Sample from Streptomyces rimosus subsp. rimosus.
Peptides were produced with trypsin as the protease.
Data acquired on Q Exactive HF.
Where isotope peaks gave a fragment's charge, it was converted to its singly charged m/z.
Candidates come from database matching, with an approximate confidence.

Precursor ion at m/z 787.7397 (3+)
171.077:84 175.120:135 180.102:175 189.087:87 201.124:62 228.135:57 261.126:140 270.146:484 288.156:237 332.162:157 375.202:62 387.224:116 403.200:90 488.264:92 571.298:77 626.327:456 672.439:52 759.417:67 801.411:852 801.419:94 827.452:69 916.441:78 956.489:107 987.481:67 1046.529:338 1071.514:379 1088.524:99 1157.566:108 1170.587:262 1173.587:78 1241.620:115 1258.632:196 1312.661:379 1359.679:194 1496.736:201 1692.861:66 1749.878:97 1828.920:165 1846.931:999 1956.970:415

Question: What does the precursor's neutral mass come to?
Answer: 2360.197 Da, from (m/z − 1.00728) × 3.

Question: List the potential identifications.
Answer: STVVQPGPVHTGLTADPSIEAER (firm)

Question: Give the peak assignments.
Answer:
175.120	y(1)
375.202	y(3)
801.411	y(7)
916.441	y(8)
987.481	y(9)
1088.524	y(10)
1258.632	y(12)
1359.679	y(13)
1496.736	y(14)
1692.861	y(16)
1749.878	y(17)
1846.931	y(18)
189.087	b(2)
288.156	b(3)
387.224	b(4)
1828.920	y(18)-18
1956.970	y(19)-18
171.077	b(2)-18
270.146	b(3)-18
201.124	internal-TV
228.135	internal-VQ
488.264	internal-PGPVH

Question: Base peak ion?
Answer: The peak at m/z 1846.931 is y(18): the last 18 residues (PGPVHTGLTADPSIEAER), charge 1+.

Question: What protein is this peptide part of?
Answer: DUF3037 domain-containing protein (SRIMR7_36100, A0ABY3ZCS4), residues 102 to 124.